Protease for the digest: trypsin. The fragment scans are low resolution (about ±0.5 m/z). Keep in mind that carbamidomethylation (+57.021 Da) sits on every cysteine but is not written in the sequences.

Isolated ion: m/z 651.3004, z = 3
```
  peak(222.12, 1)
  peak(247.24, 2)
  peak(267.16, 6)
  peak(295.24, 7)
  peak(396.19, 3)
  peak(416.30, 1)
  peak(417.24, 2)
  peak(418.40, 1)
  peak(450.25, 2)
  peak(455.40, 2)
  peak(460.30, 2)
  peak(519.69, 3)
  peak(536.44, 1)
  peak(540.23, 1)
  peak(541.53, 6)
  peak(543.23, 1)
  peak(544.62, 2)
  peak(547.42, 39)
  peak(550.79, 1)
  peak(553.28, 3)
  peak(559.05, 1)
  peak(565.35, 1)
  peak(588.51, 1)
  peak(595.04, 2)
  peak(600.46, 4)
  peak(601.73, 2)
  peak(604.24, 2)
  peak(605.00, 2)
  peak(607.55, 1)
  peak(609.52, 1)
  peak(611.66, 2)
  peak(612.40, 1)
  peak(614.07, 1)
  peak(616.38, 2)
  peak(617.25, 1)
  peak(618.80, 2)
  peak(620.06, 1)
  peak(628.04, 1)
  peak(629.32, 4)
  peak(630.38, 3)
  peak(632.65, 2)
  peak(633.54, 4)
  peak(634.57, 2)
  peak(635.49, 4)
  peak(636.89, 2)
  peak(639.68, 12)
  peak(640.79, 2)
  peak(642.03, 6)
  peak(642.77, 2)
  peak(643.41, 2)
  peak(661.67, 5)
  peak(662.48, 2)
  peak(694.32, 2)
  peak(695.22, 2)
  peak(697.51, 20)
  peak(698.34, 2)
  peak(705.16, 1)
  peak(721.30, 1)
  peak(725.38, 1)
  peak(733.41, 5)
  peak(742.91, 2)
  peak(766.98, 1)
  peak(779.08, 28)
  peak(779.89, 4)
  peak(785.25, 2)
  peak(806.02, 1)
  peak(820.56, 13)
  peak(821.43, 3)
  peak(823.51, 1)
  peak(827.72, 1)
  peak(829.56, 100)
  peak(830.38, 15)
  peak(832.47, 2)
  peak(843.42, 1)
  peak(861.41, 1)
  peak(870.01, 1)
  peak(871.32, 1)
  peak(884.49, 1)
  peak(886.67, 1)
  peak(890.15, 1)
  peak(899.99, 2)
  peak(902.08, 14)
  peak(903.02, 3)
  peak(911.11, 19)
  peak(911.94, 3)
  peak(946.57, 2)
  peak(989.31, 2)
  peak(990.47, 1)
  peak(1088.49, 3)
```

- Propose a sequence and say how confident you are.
  MYTYADQAVSKEDFQR (firm, 99%)

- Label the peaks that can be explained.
  y7^2 455.40 | y12^2 697.51 | y13^2 779.08 | y14^2 829.56 | y15^2 911.11 | b2 295.24 | b3 396.19 | y14-H2O^2 820.56 | y15-H2O^2 902.08 | a2 267.16 | y14-H2O^3 or y4-H2O 547.42